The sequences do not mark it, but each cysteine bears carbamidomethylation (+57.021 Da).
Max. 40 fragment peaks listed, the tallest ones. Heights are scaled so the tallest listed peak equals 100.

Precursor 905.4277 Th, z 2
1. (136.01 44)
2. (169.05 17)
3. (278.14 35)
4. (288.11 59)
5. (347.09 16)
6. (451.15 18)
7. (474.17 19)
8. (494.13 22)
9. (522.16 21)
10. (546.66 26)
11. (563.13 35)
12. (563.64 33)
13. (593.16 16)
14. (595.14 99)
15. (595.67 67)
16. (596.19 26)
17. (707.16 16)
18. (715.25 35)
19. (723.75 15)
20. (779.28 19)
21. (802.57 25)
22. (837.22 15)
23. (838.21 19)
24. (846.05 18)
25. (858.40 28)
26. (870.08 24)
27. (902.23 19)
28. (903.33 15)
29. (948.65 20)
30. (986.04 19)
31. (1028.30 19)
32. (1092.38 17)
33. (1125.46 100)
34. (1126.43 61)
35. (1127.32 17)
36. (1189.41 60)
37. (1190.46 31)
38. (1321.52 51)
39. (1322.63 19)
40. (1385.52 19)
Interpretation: GGYFPVPPTDTM(+15.99)QDLR [90%]
PTMs: oxidation on M12; Calculated mass: 1808.8403 Da; Explained intensity: 38%; Bonds covered: 7 of 15; Residues whose order the peaks leave open: G1-Y3, P8-D10, T11-D14, L15-R16
Marked peaks:
136.01	Y immonium
278.14	b3
288.11	y2
494.13	a5
522.16	b5
546.66	y9^2+
593.16	a6
595.14	y10^2+
779.28	y6
1092.38	y9
1189.41	y10
1190.46	y10 13C
1385.52	y12

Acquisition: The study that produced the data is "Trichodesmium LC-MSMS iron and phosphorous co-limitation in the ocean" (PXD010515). In terms of species, the sample is from Trichodesmium erythraeum IMS101. Trichodesmium erythraeum IMS101 was grown under replete, iron-limited, phosphorus-limited and Fe/P co-limited conditions. Cell lines had been selected under 380 or 750 ppm CO2 for about 7 years. The study compares label-free proteomes across nutrient and CO2 treatments with three biological replicates each. Sample conditions: strain: IMS101. Digestion was done with trypsin. Instrument of acquisition: Orbitrap Fusion. Fragment tolerance: 0.5 m/z.